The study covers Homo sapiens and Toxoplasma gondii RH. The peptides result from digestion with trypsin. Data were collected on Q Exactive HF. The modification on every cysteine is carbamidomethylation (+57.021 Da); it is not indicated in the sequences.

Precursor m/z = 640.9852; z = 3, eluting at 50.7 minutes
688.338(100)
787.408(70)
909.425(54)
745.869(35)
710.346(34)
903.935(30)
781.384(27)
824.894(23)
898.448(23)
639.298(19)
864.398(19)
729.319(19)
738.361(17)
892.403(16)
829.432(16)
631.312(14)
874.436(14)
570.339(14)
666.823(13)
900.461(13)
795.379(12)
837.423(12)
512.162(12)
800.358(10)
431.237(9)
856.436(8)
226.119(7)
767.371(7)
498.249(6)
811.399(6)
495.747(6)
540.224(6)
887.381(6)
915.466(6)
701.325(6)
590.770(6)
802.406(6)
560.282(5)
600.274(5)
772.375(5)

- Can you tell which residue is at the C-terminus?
  Arginine (R)

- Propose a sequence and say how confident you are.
  LEHCVVGNPQVGAEGAQR
Reliability: 99%

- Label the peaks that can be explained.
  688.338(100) y7
787.408(70) y8
909.425(54) b8
745.869(35) unassigned
710.346(34) unassigned
903.935(30) unassigned
781.384(27) unassigned
824.894(23) unassigned
898.448(23) unassigned
639.298(19) b5
864.398(19) unassigned
729.319(19) unassigned
738.361(17) b6
892.403(16) b8-NH3
829.432(16) unassigned
631.312(14) y6
874.436(14) unassigned
570.339(14) unassigned
666.823(13) unassigned
900.461(13) unassigned
795.379(12) b7
837.423(12) unassigned
512.162(12) unassigned
800.358(10) unassigned
431.237(9) y4
856.436(8) unassigned
226.119(7) int. PQ
767.371(7) unassigned
498.249(6) y10-NH3^2
811.399(6) unassigned
495.747(6) unassigned
540.224(6) b4
887.381(6) unassigned
915.466(6) y9
701.325(6) unassigned
590.770(6) unassigned
802.406(6) unassigned
560.282(5) y5
600.274(5) unassigned
772.375(5) unassigned

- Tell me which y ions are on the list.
  y4, y5, y6, y7, y8 and y9.

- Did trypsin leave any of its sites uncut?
  Missed sites: 0.